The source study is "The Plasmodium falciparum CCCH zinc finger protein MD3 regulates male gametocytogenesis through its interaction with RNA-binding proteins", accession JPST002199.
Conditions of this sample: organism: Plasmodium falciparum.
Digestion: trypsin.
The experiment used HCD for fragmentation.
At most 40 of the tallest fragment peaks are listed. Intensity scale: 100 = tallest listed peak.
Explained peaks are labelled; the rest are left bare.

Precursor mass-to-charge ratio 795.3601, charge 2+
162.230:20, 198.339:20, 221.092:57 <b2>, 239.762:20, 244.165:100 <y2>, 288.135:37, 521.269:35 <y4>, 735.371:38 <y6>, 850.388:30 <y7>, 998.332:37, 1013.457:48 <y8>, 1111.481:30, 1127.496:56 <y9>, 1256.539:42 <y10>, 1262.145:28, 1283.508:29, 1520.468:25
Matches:
1. YGIENYDDVNYPK (confidence 0.99)
Formula: C72H100N16O25
Calculated monoisotopic mass: 1588.7046 Da
Cleavages seen: 8 of 12
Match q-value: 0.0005